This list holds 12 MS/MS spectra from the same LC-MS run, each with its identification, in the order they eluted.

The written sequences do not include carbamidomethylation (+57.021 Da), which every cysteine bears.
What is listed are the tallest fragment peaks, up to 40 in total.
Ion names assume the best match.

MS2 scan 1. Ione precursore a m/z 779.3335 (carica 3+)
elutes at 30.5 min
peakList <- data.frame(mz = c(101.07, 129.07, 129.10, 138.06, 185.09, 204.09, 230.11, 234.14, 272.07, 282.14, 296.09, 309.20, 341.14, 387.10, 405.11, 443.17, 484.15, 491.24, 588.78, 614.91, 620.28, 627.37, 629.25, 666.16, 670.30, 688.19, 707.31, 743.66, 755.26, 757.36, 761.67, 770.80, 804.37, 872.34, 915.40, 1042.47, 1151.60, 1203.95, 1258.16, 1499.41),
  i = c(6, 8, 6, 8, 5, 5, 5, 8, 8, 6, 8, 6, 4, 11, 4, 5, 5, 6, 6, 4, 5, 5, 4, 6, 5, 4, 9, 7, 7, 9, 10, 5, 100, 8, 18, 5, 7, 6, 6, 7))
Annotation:
* 234.14 = y2+ +SK
* 491.24 = y4+ +EQ
* 620.28 = y5+ +E
* 707.31 = y6+ +S
* 804.37 = y7+ +P
* 405.11 = b3+ +ECD
* 872.34 = b8+
* 129.10 = y1-H2O+
* 915.40 = y8-NH3+
* 1042.47 = y9-H2O+
* 272.07 = b2-H2O+
* 387.10 = b3-H2O+
* 484.15 = b4-H2O+
* 755.26 = b7-H2O+
* 185.09 = int(PS)
* 230.11 = int(TQ)
* 282.14 = int(PPS)
* 443.17 = int(PSEE)
* 101.07 = immonium Q
Rank 1: ECDPPSSVSDTTQQPSEEQSK
Probability: 90%
Could also be: nothing close
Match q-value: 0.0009
Protein: AN1-type zinc finger protein 6 (Zfand6, Q9DCH6)
Protein positions: 132-152
Neutral mass: 2334.979 Da
Order taken from the database: E1-D3, P4-V8, S9-Q14, E18-Q19, S20-K21

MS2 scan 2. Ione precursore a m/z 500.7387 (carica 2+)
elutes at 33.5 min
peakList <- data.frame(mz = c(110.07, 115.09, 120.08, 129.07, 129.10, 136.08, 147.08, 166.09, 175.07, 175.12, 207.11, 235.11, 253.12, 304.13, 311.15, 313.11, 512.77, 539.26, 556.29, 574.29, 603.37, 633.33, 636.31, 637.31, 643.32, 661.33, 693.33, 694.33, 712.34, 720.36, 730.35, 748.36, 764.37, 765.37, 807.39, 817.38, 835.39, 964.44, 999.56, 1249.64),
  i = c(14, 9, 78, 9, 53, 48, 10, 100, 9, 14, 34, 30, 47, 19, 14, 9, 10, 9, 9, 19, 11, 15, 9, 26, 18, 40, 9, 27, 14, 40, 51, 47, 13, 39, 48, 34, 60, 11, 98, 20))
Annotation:
* 166.09 = y1+ +F
* 253.12 = y2+ +S
* 574.29 = b6+
* 661.33 = b7+ +S
* 748.36 = b8+ +S
* 835.39 = b9+ +S
* 235.11 = y2-H2O+
* 556.29 = b6-H2O+
* 643.32 = b7-H2O+
* 730.35 = b8-H2O+
* 817.38 = b9-H2O+
* 633.33 = a7+
* 720.36 = a8+
* 807.39 = a9+
* 147.08 = int(SS-CO)
* 175.07 = int(SS)
* 120.08 = immonium F
Rank 1: SRVGSSSSSF
Probability: 90%
Could also be: nothing close
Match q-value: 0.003
Protein: Keratin, type II cytoskeletal 8 (Krt8, P11679)
Protein positions: 39-48
Neutral mass: 999.463 Da
Order taken from the database: S1-S6

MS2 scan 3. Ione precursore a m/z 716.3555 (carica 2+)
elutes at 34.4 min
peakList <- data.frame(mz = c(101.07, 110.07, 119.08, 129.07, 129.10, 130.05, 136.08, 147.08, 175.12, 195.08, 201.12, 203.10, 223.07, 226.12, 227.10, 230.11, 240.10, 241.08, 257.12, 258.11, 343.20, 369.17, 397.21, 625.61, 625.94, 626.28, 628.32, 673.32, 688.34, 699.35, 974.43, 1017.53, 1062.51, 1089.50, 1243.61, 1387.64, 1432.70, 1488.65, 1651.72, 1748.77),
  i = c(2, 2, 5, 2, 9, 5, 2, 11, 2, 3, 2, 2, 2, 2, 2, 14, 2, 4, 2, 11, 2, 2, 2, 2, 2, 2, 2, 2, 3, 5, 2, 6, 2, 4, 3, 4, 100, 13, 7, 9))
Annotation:
* 147.08 = y1+ +Q
* 1089.50 = y10+
* 230.11 = b2+ +TQ
* 343.20 = b3+ +L
* 129.07 = y1-H2O+
* 130.05 = y1-NH3+
* 258.11 = y2-H2O+
Rank 1: TQLSNNAKEAVEQ
Probability: 90%
Could also be: nothing close
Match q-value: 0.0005
Protein: Apolipoprotein A-IV (Apoa4, P06728)
Protein positions: 36-48
Neutral mass: 1430.696 Da
Order taken from the database: T1-Q2, S4-E12

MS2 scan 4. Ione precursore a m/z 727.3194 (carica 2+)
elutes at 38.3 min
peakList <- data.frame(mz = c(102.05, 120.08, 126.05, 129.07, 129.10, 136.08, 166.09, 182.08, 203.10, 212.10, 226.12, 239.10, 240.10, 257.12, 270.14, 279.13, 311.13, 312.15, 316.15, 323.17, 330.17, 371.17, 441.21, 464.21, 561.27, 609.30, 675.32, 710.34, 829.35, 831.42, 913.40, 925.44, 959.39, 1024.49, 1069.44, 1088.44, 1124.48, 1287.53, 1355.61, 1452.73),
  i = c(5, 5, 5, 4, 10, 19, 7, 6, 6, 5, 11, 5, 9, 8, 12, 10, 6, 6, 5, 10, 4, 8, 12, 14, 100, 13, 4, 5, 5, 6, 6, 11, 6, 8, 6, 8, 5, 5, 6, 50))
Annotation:
* 182.08 = y1+ +Y
* 239.10 = y2+ +G
* 464.21 = y4+ +PQ
* 561.27 = y5+ +P
* 675.32 = y6+ +N
* 323.17 = int(PPQ)
* 136.08 = immonium Y
Rank 1: GQQQSSYNPPQGY
Probability: 90%
Could also be: nothing close
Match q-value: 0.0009
Neutral mass: 1452.624 Da
Order taken from the database: G1-Y7, P10-Q11

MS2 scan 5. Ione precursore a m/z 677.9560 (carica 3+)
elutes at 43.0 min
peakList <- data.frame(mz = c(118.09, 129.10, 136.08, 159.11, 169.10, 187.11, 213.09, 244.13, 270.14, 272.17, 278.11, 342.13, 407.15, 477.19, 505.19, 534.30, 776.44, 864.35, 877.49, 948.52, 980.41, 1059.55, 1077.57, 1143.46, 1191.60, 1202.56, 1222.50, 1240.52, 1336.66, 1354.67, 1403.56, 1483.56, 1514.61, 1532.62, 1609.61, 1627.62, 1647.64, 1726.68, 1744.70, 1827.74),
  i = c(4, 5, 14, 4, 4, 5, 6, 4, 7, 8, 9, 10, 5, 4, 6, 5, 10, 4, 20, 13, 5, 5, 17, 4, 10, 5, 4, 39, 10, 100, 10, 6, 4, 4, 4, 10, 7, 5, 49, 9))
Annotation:
* 118.09 = y1+ +V
* 1143.46 = y11+
* 1240.52 = y12+ +P
* 1403.56 = y13+ +Y
* 1532.62 = y14+ +E
* 1647.64 = y15+ +D
* 1744.70 = y16+ +P
* 187.11 = b2+ +VS
* 1827.74 = b17+
* 244.13 = y3-H2O+
* 1222.50 = y12-H2O+
* 1514.61 = y14-H2O+
* 1726.68 = y16-H2O+
* 169.10 = b2-H2O+
* 270.14 = b3-H2O+
* 159.11 = a2+
* 213.09 = int(PD)
* 342.13 = int(PDE)
* 505.19 = int(PDEY)
* 136.08 = immonium Y
Rank 1: VSTPDEYPGGHDREDDGSV
Probability: 99%
Could also be: nothing close
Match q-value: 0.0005
Protein: Synemin (Synm, Q70IV5)
Protein positions: 832-850
Neutral mass: 2030.846 Da
Order taken from the database: V1-S2, G9-G17

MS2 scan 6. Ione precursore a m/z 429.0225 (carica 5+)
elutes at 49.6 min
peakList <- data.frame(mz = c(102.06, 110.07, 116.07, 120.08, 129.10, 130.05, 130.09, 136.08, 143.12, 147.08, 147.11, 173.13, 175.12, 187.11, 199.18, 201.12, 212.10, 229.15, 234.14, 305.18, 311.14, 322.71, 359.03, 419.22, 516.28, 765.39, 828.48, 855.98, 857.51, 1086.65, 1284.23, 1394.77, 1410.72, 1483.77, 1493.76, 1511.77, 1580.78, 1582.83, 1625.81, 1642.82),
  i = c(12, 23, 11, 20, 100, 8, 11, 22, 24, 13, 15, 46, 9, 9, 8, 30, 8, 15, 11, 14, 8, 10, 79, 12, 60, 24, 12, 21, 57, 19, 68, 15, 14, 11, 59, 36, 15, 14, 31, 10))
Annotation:
* 147.11 = y1+ +K
* 234.14 = y2+ +S
* 305.18 = y3+ +A
* 419.22 = y4+ +N
* 516.28 = y5+ +P
* 765.39 = b7+
* 1410.72 = b13+
* 1511.77 = b14+ +T
* 1625.81 = b15+ +N
* 129.10 = y1-H2O+
* 130.09 = y1-NH3+
* 1493.76 = b14-H2O+
* 143.12 = a2+
* 1483.77 = a14+
* 102.06 = immonium E
* 110.07 = immonium H
Rank 1: GIKHEEAPGHRPTTNPNASK
Probability: 90%
Could also be: nothing close
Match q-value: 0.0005
Protein: Cysteine and glycine-rich protein 1 (Csrp1, P97315)
Protein positions: 89-108
Neutral mass: 2140.076 Da
Order taken from the database: G1-A7, P8-T13

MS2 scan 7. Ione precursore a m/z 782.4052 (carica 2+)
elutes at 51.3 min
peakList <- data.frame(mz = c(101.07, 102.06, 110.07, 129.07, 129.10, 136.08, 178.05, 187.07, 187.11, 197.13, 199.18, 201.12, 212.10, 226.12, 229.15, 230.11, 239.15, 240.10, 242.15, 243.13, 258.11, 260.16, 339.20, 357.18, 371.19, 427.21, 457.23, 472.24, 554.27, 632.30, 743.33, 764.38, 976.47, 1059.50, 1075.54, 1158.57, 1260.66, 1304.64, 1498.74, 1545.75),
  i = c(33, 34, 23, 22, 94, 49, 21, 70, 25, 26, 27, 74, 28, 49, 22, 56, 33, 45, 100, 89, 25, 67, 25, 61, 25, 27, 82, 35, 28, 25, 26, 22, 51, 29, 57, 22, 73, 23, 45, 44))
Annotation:
* 260.16 = y2+ +QL
* 357.18 = b3+ +VEQ
* 632.30 = b5+ +FQ
* 976.47 = b8+ +KTD
* 1075.54 = b9+ +V
* 1304.64 = b11+ +TQ
* 242.15 = y2-H2O+
* 243.13 = y2-NH3+
* 371.19 = y3-NH3+
* 472.24 = y4-NH3+
* 1158.57 = b10-H2O+
* 201.12 = a2+
* 102.06 = immonium E
Rank 1: VEQFQKTDVTQQL
Probability: 90%
Could also be: nothing close
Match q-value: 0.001
Protein: Apolipoprotein A-IV (Apoa4, P06728)
Protein positions: 46-58
Neutral mass: 1562.796 Da
Order taken from the database: V1-Q3, F4-Q5, K6-D8, T10-Q11, Q12-L13

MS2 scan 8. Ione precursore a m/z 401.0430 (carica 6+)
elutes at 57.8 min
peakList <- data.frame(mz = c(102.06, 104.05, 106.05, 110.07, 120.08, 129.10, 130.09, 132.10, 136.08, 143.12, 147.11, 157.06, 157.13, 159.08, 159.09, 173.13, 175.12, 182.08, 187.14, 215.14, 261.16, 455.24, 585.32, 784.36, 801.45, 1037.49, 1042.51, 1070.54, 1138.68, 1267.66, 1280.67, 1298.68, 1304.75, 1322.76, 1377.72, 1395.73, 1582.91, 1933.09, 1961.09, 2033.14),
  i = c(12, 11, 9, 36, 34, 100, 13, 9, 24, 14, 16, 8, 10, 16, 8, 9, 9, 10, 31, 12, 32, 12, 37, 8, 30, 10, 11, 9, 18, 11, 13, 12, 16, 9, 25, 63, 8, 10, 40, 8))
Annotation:
* 147.11 = y1+ +K
* 585.32 = y10++
* 1298.68 = y11+ +E
* 1395.73 = y12+ +P
* 159.08 = b2+ +SA
* 129.10 = y1-H2O+
* 130.09 = y1-NH3+
* 1280.67 = y11-H2O+
* 1377.72 = y12-H2O+
* 102.06 = immonium E
* 110.07 = immonium H
* 120.08 = immonium F
Rank 1: SALNFRETSPEQRGSEVHTKK
Probability: 90%
Could also be: nothing close
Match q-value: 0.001
Protein: Desmin (Des, P31001)
Protein positions: 423-443
Neutral mass: 2400.214 Da
Order taken from the database: S1-A2, L3-S9, Q12-K20

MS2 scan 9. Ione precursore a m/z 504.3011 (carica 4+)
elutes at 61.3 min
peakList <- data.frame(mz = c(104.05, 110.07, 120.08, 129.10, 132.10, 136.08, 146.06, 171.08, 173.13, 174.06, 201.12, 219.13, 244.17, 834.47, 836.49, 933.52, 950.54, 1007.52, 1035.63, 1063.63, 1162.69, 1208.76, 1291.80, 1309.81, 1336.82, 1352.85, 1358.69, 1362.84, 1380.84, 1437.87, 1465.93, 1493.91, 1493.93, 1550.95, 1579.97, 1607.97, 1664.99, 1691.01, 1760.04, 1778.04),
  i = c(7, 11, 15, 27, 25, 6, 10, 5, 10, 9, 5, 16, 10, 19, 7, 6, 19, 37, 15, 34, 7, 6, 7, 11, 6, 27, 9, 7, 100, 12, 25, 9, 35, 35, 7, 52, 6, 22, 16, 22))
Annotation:
* 132.10 = y1+ +I
* 219.13 = y2+ +S
* 1208.76 = b10+
* 1309.81 = b11+ +T
* 1380.84 = b12+ +A
* 1493.93 = b13+ +I
* 1550.95 = b14+ +G
* 1607.97 = b15+ +G
* 201.12 = y2-H2O+
* 1291.80 = b11-H2O+
* 1362.84 = b12-H2O+
* 1691.01 = b16-H2O+
* 1778.04 = b17-H2O+
* 933.52 = b18-NH3++
* 1352.85 = a12+
* 1465.93 = a13+
* 1579.97 = a15+
Rank 1: RKIINKREGITAIGGTSSI
Probability: 90%
Could also be: nothing close
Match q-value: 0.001
Protein: Plastin-1 (Pls1, Q3V0K9)
Protein positions: 93-111
Neutral mass: 2013.175 Da
Order taken from the database: R1-I10, T16-S17

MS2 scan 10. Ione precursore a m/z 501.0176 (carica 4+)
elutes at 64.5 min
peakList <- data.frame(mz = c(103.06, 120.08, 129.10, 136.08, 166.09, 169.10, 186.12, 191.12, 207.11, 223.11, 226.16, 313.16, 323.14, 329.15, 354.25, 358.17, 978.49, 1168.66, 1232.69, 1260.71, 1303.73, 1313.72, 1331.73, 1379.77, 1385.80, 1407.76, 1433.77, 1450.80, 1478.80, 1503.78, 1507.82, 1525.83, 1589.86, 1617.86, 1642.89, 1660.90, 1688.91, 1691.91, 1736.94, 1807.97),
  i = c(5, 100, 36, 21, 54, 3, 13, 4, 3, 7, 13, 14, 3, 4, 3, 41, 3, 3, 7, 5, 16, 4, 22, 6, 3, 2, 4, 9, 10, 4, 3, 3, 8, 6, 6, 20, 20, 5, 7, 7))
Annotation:
* 166.09 = y1+ +F
* 313.16 = y2+ +F
* 186.12 = b2+ +GK
* 358.17 = b4+ +GD
* 1617.86 = b15+
* 1688.91 = b16+ +A
* 169.10 = b2-NH3+
* 1589.86 = a15+
* 1660.90 = a16+
* 226.16 = int(PK)
* 354.25 = int(PKK)
* 120.08 = immonium F
* 136.08 = immonium Y
Rank 1: GKGDPKKPRGKMSSYAFF
Probability: 90%
Could also be: nothing close
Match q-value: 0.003
Protein: High mobility group protein B1 (Hmgb1, P63158)
Protein positions: 2-19
Neutral mass: 2000.041 Da
Order taken from the database: G1-K2, G3-D4, P5-Y15

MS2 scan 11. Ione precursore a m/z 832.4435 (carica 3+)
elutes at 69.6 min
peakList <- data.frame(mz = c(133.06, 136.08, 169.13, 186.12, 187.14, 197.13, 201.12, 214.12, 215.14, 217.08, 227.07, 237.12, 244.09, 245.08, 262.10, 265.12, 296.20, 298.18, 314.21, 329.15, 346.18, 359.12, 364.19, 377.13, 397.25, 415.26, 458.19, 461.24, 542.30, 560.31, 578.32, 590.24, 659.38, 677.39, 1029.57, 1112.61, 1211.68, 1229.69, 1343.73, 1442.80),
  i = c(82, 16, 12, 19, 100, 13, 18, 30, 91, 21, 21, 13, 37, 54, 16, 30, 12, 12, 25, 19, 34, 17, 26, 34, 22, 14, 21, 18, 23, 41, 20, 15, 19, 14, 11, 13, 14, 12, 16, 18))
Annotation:
* 133.06 = y1+ +N
* 262.10 = y2+ +E
* 377.13 = y3+ +D
* 590.24 = y5+ +NV
* 215.14 = b2+ +TL
* 314.21 = b3+ +V
* 415.26 = b4+ +T
* 578.32 = b5+ +Y
* 677.39 = b6+ +V
* 244.09 = y2-H2O+
* 245.08 = y2-NH3+
* 359.12 = y3-H2O+
* 458.19 = y4-H2O+
* 197.13 = b2-H2O+
* 296.20 = b3-H2O+
* 397.25 = b4-H2O+
* 560.31 = b5-H2O+
* 659.38 = b6-H2O+
* 187.14 = a2+
* 186.12 = int(VN-CO)
* 201.12 = int(VT)
* 214.12 = int(VN)
* 237.12 = int(TY-CO)
* 265.12 = int(TY)
* 298.18 = int(PVT)
* 329.15 = int(NVD)
* 346.18 = int(VTY-H2O)
* 364.19 = int(VTY)
* 461.24 = int(TYVP)
* 136.08 = immonium Y
Rank 1: TLVTYVPVTTFKNLQTVNVDEN
Probability: 90%
Could also be: nothing close
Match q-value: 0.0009
Protein: Large ribosomal subunit protein eL31 (Rpl31, P62900)
Protein positions: 104-125
Neutral mass: 2494.309 Da
Order taken from the database: T1-L2, P7-V17, N18-V19

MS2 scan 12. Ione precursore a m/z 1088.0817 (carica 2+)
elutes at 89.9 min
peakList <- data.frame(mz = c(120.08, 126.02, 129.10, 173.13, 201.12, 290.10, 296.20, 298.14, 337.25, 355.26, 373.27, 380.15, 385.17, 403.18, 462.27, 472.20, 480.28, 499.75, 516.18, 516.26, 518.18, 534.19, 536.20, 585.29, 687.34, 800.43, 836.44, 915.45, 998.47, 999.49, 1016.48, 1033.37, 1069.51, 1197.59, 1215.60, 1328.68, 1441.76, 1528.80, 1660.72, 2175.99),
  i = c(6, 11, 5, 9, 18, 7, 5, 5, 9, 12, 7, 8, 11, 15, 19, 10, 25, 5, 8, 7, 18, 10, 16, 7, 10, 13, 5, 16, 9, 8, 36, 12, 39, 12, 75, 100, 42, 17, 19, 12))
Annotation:
* 380.15 = b3+ +(ac)-AEH
* 687.34 = b6+ +PPL
* 800.43 = b7+ +L
* 915.45 = b8+ +D
* 1215.60 = b11+ +TAQ
* 1328.68 = b12+ +I
* 1441.76 = b13+ +L
* 1528.80 = b14+ +S
* 1197.59 = b11-H2O+
* 173.13 = int(LS-CO)
* 201.12 = int(LS)
* 290.10 = int(SSD)
* 403.18 = int(LSSD)
Rank 1: (ac)-AEHPPLLDTAQILSSDISLL
Probability: 90%
Could also be: nothing close
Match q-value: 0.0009
Protein: Fibronectin type-III domain-containing protein 3A (Fndc3a, Q8BX90)
Protein positions: 2-21
Neutral mass: 2174.149 Da
Order taken from the database: A1-H3, P4-L6, T9-Q11, S15-L20

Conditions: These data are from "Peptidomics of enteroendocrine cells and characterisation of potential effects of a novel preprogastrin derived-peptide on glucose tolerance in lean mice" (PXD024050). In terms of species, the sample is from Mus musculus. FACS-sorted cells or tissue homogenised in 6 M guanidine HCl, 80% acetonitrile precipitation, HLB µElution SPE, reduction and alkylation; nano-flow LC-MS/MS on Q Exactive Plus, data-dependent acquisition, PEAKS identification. Enzyme: none (no digestion step).